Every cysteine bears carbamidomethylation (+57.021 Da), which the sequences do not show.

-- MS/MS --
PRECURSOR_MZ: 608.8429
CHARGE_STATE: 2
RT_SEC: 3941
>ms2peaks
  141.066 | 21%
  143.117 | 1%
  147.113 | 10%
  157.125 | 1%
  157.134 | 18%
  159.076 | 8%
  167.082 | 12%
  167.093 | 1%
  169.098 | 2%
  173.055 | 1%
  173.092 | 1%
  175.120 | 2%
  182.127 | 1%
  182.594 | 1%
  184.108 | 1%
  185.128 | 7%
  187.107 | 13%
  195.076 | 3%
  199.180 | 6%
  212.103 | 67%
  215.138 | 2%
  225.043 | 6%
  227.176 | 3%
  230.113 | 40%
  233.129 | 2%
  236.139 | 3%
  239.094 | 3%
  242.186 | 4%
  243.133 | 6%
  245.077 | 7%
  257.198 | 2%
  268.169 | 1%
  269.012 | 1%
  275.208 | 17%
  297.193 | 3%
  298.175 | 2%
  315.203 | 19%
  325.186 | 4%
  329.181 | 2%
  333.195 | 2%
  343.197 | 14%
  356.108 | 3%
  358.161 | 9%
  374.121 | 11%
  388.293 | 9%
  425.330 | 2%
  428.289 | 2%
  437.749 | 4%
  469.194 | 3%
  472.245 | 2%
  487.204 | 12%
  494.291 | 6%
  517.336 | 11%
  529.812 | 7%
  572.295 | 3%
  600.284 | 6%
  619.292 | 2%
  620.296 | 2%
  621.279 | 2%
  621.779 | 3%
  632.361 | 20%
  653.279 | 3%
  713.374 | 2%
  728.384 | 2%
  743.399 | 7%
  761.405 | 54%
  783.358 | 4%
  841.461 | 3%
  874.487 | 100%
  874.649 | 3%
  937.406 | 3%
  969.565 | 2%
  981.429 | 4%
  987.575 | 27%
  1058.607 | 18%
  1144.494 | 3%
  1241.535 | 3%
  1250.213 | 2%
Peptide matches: {"GTAILEDELKK": "confident"}
Modifications: none
Molecular formula: C53H93N13O19
Calculated monoisotopic mass: 1215.6711 Da
Precursor error: +0.1 ppm
Matched intensity: 81%
Cleavages seen: 9 of 10
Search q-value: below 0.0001
Organism: Bdellovibrio bacteriovorus
Matched peaks: 141.066 -> b2-H2O; 147.113 -> y1; 157.134 -> internal-AI-CO; 159.076 -> b2; 173.092 -> internal-TA; 185.128 -> internal-AI; 199.180 -> internal-IL-CO; 212.103 -> b3-H2O; 215.138 -> internal-LE-CO; 227.176 -> internal-IL; 230.113 -> b3; 242.186 -> internal-LK; 243.133 -> internal-LE; 245.077 -> internal-ED; 257.198 -> y2-H2O; 275.208 -> y2; 315.203 -> a4; 325.186 -> b4-H2O; 343.197 -> b4; 356.108 -> internal-EDE-H2O; 358.161 -> internal-LED; 374.121 -> internal-EDE; 388.293 -> y3; 437.749 -> y7^2; 487.204 -> internal-LEDE; 494.291 -> y8^2; 517.336 -> y4; 529.812 -> y9^2; 632.361 -> y5; 743.399 -> y6-H2O; 761.405 -> y6; 874.487 -> y7; 969.565 -> y8-H2O; 987.575 -> y8; 1058.607 -> y9

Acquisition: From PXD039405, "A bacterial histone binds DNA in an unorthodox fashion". Digestion was done with trypsin. Fragment ions were generated by HCD.